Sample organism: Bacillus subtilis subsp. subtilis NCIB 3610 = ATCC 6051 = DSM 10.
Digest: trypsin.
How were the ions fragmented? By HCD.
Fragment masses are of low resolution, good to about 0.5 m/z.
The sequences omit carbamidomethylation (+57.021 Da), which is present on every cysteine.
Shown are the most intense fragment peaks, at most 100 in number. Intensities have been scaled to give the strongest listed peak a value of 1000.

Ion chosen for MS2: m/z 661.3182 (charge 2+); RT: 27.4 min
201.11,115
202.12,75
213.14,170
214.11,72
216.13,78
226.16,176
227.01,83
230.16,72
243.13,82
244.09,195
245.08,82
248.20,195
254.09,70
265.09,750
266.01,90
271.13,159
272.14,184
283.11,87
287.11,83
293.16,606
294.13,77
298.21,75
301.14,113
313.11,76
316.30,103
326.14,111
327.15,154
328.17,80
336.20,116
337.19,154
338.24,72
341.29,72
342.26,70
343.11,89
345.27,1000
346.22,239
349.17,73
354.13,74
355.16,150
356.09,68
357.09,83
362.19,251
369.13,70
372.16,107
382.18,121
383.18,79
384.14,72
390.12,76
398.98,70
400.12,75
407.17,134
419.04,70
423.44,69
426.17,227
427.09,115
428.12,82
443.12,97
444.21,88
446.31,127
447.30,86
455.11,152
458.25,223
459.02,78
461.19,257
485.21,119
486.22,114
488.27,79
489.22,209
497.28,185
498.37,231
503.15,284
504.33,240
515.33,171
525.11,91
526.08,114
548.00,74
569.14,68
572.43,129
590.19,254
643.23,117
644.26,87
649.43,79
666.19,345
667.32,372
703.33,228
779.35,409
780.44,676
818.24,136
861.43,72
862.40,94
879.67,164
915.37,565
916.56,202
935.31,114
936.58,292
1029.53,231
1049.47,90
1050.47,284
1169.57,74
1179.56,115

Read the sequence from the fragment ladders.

For precursor m/z 661.3182 and charge 2+: neutral mass 1320.622 Da.

y-ion series, C-terminus onward, starting at 19.018 (water plus a proton):
y2 248.20: +229.18 = a gap consistent with D + N, or K/Q + T
y3 362.19: +113.99 = N
y4 461.19: +99.00 = V
y5 590.19: +129.00 = E
y6 703.33: +113.14 = L/I
y7 818.24: +114.91 = D
y8 915.37: +97.13 = P
y9 1029.53: +114.16 = N
Spacing between the final y ion and MH+: 292.10 = a gap consistent with E + Y

With a proton (1.007) as the starting point, the b ladder from the N-terminus reads:
b2 293.16: +292.15 = a gap consistent with E + Y
b3 407.17: +114.01 = N
b? 861.43: +454.26 = an unresolved gap

Sequence with mass gaps: [292.15 Da]NPDLEVN[229.18 Da]. Any L could be I.

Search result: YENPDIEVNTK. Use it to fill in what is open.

292.15: YE, 292.106 by calculation
229.18: TK, 229.143 by calculation
Calculated mass 1320.620 Da; observed 1320.622 Da.

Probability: 99%
Peak annotations: 265.09 is a2; 293.16 is b2; 915.37 is y8; 461.19 is y4; 590.19 is y5; 362.19 is y3; 1029.53 is y9; 703.33 is y6; 458.25 is y8++; 916.56 is y8 isotope; 248.20 is y2; 515.33 is y9++; 818.24 is y7; 407.17 is b3; 390.12 is b3-NH3; 861.43 is b7; 230.16 is y2-H2O